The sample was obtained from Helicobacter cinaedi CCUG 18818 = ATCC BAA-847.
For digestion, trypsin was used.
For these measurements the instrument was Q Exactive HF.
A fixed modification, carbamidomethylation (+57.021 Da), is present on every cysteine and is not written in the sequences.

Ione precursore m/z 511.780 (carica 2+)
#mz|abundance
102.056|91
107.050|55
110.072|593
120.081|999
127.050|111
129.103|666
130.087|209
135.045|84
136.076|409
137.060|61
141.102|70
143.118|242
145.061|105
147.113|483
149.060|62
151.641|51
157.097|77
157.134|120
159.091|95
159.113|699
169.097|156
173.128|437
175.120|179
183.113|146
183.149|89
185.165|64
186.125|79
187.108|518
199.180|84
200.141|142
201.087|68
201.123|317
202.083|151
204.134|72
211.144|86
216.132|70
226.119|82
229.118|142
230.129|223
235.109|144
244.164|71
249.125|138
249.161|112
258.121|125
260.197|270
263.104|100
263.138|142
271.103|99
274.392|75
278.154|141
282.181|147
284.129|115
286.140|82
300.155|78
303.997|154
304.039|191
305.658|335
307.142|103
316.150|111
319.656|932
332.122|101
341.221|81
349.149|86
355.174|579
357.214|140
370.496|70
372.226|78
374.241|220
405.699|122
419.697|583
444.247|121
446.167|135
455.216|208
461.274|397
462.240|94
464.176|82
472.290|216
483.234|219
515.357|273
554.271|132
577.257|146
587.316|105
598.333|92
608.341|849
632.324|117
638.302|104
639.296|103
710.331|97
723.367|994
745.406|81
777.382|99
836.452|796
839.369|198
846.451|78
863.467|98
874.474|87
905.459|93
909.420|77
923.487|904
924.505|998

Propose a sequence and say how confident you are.
VSLDFSNLK
Certainty: 0.99

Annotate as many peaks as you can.
120.081 imm. F; 129.103 y1-H2O; 130.087 y1-NH3; 147.113 y1; 159.113 a2; 169.097 b2-H2O; 187.108 b2; 260.197 y2; 282.181 b3-H2O; 316.150 internal-SLD; 349.149 internal-FSN; 357.214 y3-NH3; 374.241 y3; 444.247 y4-NH3; 461.274 y4; 464.176 internal-DFSN; 608.341 y5; 723.367 y6; 836.452 y7; 923.487 y8

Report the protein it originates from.
HrgA protein (HCCG_01701, A0ABN0BBY0), residues 133 to 141.